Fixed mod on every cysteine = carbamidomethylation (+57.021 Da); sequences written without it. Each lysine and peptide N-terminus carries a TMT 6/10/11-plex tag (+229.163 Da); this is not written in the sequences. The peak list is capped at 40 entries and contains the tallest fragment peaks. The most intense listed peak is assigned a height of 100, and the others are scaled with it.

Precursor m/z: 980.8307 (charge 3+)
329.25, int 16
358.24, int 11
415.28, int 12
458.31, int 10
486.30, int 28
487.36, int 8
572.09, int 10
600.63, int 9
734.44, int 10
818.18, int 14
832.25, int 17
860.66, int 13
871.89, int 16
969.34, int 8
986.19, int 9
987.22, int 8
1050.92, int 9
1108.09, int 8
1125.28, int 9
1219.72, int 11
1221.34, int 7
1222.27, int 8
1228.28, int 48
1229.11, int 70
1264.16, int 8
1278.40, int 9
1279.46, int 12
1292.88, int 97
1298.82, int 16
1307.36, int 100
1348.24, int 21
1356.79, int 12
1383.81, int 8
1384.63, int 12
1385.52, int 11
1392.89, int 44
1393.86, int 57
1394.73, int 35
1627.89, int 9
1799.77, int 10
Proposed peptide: QGAP(ox)GASGDRGPP(ox)GPVGPP(ox)GLTGPAGEPGR - speculative, 25%
Measured neutral mass: 2939.470 Da
Fragment matches:
| m/z | ion |
|---|---|
| 329.25 | y3 |
| 458.31 | y4 |
| 871.89 | y19²⁺ |
| 1228.28 | y27²⁺ |
| 358.24 | b1 |
| 415.28 | b2 |
| 486.30 | b3 |
| 572.09 | b10²⁺ |
| 600.63 | b11²⁺ |
| 832.25 | b16²⁺ |
| 860.66 | b17²⁺ |
| 1050.92 | b21²⁺ |
| 1383.81 | b29²⁺ |
| 1627.89 | y18-NH3 |
| 487.36 | b3+i |

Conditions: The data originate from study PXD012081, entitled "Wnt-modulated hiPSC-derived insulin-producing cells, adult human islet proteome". The biological source of the sample is Homo sapiens. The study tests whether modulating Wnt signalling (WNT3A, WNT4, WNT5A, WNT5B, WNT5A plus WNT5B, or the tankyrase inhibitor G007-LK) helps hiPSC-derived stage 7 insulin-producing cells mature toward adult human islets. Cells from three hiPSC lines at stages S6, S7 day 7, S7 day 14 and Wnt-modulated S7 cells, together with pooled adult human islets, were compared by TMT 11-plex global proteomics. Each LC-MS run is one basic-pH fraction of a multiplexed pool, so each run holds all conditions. Experimental condition: run type: fraction series; material: hiPSC-derived pancreatic endocrine cells and adult pancreatic islets (mixed in TMT pool); extract: basic pH reversed-phase peptide fraction. Proteolysis: trypsin. Instrument: Orbitrap Fusion (fragmentation by CID). Fragment masses are of low resolution, good to about 0.5 m/z.